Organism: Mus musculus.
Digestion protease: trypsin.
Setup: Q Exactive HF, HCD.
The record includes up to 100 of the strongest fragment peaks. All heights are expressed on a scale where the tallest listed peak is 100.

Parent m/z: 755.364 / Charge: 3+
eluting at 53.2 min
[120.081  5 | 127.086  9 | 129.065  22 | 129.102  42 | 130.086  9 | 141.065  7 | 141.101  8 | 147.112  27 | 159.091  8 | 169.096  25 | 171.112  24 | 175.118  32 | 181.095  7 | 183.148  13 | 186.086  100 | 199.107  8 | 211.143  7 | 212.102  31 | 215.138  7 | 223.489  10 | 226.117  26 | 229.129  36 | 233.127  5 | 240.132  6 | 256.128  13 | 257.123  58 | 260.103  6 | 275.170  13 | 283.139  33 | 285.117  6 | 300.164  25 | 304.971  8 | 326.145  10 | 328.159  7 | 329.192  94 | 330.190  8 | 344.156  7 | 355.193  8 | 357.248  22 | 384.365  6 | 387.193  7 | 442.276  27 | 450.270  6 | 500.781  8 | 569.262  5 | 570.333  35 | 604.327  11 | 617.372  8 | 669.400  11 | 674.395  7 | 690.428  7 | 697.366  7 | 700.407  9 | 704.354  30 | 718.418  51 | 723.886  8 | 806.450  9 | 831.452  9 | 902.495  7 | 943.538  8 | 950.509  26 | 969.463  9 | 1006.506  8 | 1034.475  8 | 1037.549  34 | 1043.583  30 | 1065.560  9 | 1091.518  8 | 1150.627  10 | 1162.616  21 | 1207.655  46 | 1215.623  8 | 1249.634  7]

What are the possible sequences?
AGGAASGGGGNNWGLSGSHVQLPGR
Estimated probability: 99%

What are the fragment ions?
b(2) 129.065
imm. W 159.091
internal GL 171.112
y(1) 175.118
internal LP-CO 183.148
b(3) 186.086
internal LP 211.143
a(4) 229.129
b(4) 257.123
a(5) 300.164
b(5) 328.159
y(3) 329.192
y(4) 442.276
y(5) 570.333
y(12)^2 604.327
y(6) 669.400
y(13)^2 697.366
y(9) 950.509
y(10) 1037.549
y(11) 1150.627
y(12) 1207.655

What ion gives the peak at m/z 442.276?
The peak at m/z 442.276 is assigned to y(4), which represents the last 4 residues (LPGR), charge 1+.

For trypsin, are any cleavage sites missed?
No missed cleavages.

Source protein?
Ribose-5-phosphate isomerase (Rpia, P47968), residues 22 to 46.

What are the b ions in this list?
b2, b3, b4 and b5.